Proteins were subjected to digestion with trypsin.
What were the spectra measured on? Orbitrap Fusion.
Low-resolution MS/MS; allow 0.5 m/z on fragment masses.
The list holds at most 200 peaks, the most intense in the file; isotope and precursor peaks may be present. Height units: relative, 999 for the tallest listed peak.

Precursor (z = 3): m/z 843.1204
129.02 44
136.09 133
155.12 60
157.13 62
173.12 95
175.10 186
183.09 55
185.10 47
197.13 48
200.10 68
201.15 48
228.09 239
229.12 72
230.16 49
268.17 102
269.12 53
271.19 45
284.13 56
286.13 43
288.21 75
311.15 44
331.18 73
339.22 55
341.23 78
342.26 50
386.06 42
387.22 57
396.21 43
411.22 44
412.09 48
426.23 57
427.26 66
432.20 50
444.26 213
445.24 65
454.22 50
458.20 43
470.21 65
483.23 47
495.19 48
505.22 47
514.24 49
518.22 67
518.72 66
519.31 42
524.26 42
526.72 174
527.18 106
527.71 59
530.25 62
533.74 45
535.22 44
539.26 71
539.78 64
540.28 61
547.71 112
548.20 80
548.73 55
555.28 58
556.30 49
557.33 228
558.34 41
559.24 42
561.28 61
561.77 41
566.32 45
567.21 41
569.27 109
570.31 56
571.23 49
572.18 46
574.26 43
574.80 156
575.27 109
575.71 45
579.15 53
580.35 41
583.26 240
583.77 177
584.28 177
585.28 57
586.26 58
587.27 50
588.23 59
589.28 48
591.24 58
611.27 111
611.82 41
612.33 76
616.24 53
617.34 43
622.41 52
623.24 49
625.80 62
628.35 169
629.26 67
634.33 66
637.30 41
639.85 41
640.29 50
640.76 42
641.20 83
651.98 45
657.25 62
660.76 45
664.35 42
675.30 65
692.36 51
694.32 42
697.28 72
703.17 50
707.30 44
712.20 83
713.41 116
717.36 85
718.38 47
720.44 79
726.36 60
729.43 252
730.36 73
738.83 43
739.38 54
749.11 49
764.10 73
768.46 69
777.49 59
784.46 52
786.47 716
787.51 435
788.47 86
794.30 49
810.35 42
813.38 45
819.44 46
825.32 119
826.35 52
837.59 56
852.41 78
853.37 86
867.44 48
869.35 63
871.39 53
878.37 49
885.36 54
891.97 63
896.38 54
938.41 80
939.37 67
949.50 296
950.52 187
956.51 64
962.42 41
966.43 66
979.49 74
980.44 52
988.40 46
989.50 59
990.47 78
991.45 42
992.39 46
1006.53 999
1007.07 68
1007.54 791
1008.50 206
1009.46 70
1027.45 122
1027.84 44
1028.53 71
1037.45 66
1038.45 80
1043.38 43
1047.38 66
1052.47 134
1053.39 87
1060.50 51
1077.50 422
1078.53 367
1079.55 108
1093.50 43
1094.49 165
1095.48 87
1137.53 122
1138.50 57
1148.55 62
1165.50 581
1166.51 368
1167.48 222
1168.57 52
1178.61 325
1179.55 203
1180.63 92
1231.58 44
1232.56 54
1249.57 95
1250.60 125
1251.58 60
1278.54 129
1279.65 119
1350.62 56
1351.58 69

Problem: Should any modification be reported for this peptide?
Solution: Yes. Modification(s): carbamidomethylation on C7.

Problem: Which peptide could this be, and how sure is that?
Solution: LNILTHC[Carbamidomethyl]NAGALATAGYGTALGVIR (99%)

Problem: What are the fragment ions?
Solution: 175.10: y1, 288.21: y2, 387.22: y3, 444.26: y4, 557.33: y5, 628.35: y6, 729.43: y7, 786.47: y8, 949.50: y9, 1006.53: y10, 1077.50: y11, 1178.61: y12, 1249.57: y13, 228.09: b2, 341.23: b3, 454.22: b4, 555.28: b5, 692.36: b6, 852.41: b7, 966.43: b8, 1094.49: b10, 547.71: b10^2, 1165.50: b11, 583.26: b11^2, 1278.54: b12, 200.10: a2, 938.41: a8, 1137.53: a11, 136.09: immonium Y, 445.24: y4 isotope, 558.34: y5 isotope, 629.26: y6 isotope, 730.36: y7 isotope, 787.51: y8 isotope, 1095.48: b10 isotope, 1166.51: b11 isotope, 1179.55: y12 isotope, 1279.65: b12 isotope

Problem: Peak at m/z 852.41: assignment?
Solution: Ion b7 is the peak at m/z 852.41: the first 7 residues (LNILTHC), charge 1+.